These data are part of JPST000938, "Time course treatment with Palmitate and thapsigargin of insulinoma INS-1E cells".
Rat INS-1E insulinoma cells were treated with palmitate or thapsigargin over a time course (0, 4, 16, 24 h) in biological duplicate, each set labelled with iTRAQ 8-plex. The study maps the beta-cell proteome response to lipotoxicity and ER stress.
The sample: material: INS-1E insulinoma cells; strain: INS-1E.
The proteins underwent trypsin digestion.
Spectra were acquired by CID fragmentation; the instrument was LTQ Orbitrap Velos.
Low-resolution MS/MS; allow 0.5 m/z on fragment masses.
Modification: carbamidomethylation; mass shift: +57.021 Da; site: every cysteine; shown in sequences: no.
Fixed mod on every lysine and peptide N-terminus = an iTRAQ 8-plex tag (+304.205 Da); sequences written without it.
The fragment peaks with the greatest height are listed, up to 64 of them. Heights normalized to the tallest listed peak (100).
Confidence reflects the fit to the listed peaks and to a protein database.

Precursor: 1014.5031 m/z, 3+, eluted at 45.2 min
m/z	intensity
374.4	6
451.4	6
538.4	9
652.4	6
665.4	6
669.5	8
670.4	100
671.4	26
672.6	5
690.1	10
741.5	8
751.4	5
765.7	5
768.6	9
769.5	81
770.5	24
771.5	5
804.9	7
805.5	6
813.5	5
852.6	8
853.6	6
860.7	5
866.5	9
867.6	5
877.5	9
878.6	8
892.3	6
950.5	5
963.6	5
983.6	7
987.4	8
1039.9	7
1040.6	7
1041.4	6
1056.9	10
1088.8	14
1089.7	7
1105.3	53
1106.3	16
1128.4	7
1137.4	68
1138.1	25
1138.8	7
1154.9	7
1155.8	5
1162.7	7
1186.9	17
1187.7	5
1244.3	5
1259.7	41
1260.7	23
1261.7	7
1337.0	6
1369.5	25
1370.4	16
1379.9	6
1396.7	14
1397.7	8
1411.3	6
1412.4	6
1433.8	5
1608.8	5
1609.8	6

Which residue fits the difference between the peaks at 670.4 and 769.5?
The residue matching the gap of 99.1 is valine (V), residue mass 99.1.

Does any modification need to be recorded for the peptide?
Yes. The peptide carries the following: oxidation on M9.

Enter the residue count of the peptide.
It has 21 residues.

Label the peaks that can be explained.
451.4 [y(1)], 538.4 [y(2)], 652.4 [b(3)-H2O], 670.4 [b(3)], 671.4 [b(3) 13C], 741.5 [a(4)], 751.4 [b(4)-H2O], 769.5 [b(4)], 770.5 [b(4) 13C], 804.9 [y(11) 2+], 852.6 [y(5)], 866.5 [b(5)], 867.6 [b(5) 13C], 963.6 [b(6)], 1088.8 [y(16) 2+], 1137.4 [y(17) 2+], 1162.7 [y(7)], 1186.9 [y(18) 2+], 1259.7 [y(8)], 1260.7 [y(8) 13C], 1396.7 [y(9)], 1397.7 [y(9) 13C], 1433.8 [b(10)], 1608.8 [y(11)], 1609.8 [y(11) 13C]

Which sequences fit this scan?
SYDVPPPPM(ox)EPDHPFYSNISK
Probability: 0.98

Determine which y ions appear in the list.
y1, y2, y5, y7, y8, y9, y11, y16, y17 and y18.

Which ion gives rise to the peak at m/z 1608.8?
Ion: y(11). m/z: 1608.8. Corresponds to the last 11 residues (PDHPFYSNISK), charge 1+.